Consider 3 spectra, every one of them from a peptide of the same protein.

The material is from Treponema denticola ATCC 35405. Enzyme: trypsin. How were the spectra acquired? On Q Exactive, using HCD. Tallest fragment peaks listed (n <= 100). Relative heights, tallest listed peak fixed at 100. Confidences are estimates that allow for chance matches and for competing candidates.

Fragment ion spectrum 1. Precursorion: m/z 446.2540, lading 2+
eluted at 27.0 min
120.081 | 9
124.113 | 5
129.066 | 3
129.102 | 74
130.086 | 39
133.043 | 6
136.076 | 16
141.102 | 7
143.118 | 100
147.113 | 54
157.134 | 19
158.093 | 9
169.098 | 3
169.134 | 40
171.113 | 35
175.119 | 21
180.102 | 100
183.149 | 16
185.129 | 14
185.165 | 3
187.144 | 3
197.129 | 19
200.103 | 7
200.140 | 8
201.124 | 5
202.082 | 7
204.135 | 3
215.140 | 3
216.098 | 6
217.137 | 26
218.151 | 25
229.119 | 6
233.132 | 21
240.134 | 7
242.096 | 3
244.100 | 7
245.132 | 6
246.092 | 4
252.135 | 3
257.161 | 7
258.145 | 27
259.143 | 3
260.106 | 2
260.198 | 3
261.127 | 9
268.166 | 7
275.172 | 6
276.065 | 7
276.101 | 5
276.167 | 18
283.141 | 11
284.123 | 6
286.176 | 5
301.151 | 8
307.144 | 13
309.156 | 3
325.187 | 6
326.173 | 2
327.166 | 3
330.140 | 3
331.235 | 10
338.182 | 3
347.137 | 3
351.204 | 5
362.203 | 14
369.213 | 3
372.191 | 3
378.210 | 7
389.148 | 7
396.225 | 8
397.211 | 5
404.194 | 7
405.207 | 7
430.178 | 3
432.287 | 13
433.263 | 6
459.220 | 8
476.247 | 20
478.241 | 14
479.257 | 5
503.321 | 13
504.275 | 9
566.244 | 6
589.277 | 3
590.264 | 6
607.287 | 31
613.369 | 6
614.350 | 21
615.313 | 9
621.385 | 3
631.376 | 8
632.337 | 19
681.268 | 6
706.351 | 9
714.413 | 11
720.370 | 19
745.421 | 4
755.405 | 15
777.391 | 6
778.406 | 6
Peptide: LM[Oxidation]QATLAK
Reliability: very high
Next best: none in contention
Identified fragments:
129.102 y1-H2O
130.086 y1-NH3
147.113 y1
197.129 b2-CH4SO
200.140 y2-H2O
201.124 y2-NH3
218.151 y2
233.132 a2
261.127 b2
325.187 b3-CH4SO
331.235 y3
396.225 b4-CH4SO
432.287 y4
503.321 y5
613.369 y6-H2O
614.350 y6-NH3
631.376 y6
714.413 y7-CH4SO
778.406 y7

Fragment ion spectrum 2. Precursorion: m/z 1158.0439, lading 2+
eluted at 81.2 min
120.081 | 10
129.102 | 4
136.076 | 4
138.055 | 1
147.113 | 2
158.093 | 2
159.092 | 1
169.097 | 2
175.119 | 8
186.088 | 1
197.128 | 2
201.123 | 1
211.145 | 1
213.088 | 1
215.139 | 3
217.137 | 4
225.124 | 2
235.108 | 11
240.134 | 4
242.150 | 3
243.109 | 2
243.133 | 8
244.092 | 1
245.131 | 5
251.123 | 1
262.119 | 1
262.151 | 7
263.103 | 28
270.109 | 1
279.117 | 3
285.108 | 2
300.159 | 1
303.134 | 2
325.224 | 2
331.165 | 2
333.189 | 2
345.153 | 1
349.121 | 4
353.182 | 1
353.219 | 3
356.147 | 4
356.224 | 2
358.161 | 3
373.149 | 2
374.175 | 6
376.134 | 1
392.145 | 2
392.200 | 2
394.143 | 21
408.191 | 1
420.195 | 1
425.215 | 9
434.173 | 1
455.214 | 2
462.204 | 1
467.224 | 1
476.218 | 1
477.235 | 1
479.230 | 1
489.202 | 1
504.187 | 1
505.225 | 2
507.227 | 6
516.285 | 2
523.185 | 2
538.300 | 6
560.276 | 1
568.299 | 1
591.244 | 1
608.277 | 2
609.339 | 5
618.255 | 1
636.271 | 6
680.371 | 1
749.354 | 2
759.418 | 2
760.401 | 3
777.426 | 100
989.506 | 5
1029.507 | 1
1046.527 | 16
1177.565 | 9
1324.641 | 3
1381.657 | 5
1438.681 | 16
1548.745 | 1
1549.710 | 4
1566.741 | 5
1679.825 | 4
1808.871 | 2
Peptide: DFMLELQGGFMGPDPAALYSR
Reliability: very high
Next best: none in contention
Identified fragments:
120.081 imm(F)
136.076 imm(Y)
158.093 y1-NH3
169.097 int. PA
175.119 y1
186.088 int. QG
213.088 int. PD
215.139 int. LE-CO
217.137 int. ML-CO
225.124 int. LE-H2O
235.108 a2
240.134 int. PAA
242.150 int. LQ
243.109 int. QGG
243.133 int. LE
245.131 int. ML
251.123 int. FM-CO
262.119 int. GGF
262.151 y2
263.103 b2
270.109 int. GPD
279.117 int. FM
353.219 int. PAAL
374.175 int. MLE
376.134 b3-H2O
392.200 int. FML
394.143 b3
408.191 y3-NH3
425.215 y3
479.230 a4
507.227 b4
516.285 int. PAALY
538.300 y4
608.277 a5
609.339 y5
618.255 b5-H2O
636.271 b5
680.371 y6
749.354 b6
759.418 y7-H2O
760.401 y7-NH3
777.426 y7
989.506 y9
1029.507 y10-NH3
1046.527 y10
1177.565 y11
1324.641 y12
1381.657 y13
1438.681 y14
1549.710 y15-NH3
1566.741 y15
1679.825 y16
1808.871 y17

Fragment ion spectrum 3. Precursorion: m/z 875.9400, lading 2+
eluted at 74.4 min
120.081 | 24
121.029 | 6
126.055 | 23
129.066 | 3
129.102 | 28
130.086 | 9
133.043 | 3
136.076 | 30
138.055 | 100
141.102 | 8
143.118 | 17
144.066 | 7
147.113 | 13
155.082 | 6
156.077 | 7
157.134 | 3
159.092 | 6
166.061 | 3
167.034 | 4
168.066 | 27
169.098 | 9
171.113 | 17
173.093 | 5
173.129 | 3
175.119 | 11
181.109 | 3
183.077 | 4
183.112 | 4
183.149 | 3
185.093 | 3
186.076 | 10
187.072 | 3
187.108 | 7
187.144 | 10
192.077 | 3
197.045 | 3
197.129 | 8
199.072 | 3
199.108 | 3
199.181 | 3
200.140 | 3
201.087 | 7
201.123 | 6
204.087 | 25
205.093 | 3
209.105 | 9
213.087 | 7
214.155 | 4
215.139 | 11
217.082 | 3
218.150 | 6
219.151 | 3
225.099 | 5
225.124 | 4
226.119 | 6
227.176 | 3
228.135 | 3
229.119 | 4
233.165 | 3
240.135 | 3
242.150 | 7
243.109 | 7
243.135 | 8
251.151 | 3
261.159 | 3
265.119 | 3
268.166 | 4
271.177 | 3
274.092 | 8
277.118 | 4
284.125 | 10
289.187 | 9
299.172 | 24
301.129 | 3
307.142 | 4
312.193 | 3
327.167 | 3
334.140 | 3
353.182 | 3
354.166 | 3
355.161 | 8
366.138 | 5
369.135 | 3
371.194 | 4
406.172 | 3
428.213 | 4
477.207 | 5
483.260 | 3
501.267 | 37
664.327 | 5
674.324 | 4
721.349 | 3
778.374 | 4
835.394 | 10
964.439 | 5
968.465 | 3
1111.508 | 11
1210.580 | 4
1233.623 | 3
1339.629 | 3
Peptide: GLQIEVFEGGGYPDAAK
Reliability: very high
Next best: none in contention
Identified fragments:
120.081 imm(F)
129.102 y1-H2O
130.086 y1-NH3
136.076 imm(Y)
143.118 a2
147.113 y1
171.113 b2
200.140 y2-H2O
201.123 y2-NH3
218.150 y2
271.177 a3
284.125 int. PDA
289.187 y3
299.172 b3
334.140 int. FEG
353.182 int. QIE-H2O
355.161 int. PDAA
371.194 int. QIE
483.260 y5-H2O
501.267 y5
664.327 y6
721.349 y7
778.374 y8
835.394 y9
964.439 y10
1111.508 y11
1210.580 y12
1339.629 y13

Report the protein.
Oligopeptide/dipeptide ABC transporter, periplasmic peptide-binding protein (TDE_0398, Q73QP5).

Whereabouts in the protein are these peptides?
GLQIEVFEGGGYPDAAK (370-386), LMQATLAK (387-394), DFMLELQGGFMGPDPAALYSR (418-438).

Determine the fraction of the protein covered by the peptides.
They cover 46 of 527 residues (9%).